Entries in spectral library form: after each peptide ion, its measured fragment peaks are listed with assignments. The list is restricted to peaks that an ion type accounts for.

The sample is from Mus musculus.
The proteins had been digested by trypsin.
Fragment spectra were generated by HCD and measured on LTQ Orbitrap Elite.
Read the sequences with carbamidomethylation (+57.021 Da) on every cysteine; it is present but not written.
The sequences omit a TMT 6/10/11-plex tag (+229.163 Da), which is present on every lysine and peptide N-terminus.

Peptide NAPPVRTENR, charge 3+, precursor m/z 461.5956
(102.06, 4%) = imm E
(112.09, 13%) = imm R-NH3
(141.10, 4%) = AP-CO internal
(158.09, 10%) = y(1)-NH3
(169.10, 3%) = AP internal
(175.12, 30%) = y(1)
(230.17, 29%) = intact tag
(272.14, 8%) = y(2)-NH3
(289.16, 20%) = y(2)
(316.22, 6%) = a(1)
(344.21, 39%) = b(1)
(387.26, 22%) = a(2)
(415.25, 100%) = b(2)
(418.21, 4%) = y(3)
(427.73, 4%) = y(7)-NH3++
(455.92, 4%) = p-NH3+++
(476.26, 12%) = y(8)-NH3++
(484.77, 12%) = y(8)++
(502.23, 4%) = y(4)-NH3
(512.31, 4%) = b(3)
(519.25, 14%) = y(4)
(520.29, 6%) = y(9)++
(547.81, 3%) = b(8)++
(658.33, 12%) = y(5)-NH3
(757.40, 9%) = y(6)-NH3
(854.45, 28%) = y(7)-NH3
(951.50, 10%) = y(8)-NH3
(1022.54, 4%) = y(9)-NH3
Match confidence: confident

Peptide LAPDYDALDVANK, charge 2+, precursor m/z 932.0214
(136.08, 3%) = imm Y
(185.09, 1%) = PD-CO internal
(213.09, 8%) = PD internal
(230.17, 100%) = intact tag
(279.10, 2%) = DY internal
(284.12, 4%) = APD internal
(300.16, 2%) = DAL internal
(315.26, 30%) = a(1)
(343.26, 47%) = b(1)
(350.13, 2%) = YDA internal
(376.15, 5%) = PDY internal
(376.28, 15%) = y(1)
(386.30, 12%) = a(2)
(394.13, 1%) = DYD internal
(414.29, 31%) = b(2)
(415.19, 2%) = DALD internal
(465.16, 1%) = DYDA internal
(473.29, 2%) = y(2)-NH3
(490.32, 12%) = y(2)
(491.18, 11%) = PDYD internal
(561.36, 14%) = y(3)
(562.22, 10%) = PDYDA internal
(626.37, 15%) = b(4)
(660.43, 14%) = y(4)
(775.45, 8%) = y(5)
(888.53, 4%) = y(6)
(904.46, 10%) = b(6)
(959.58, 6%) = y(7)
(975.50, 5%) = b(7)
(1074.60, 3%) = y(8)
(1088.58, 2%) = b(8)
(1203.61, 12%) = b(9)
(1237.66, 3%) = y(9)
(1302.67, 3%) = b(10)
(1449.75, 4%) = y(11)
(1520.77, 2%) = y(12)
Match confidence: confident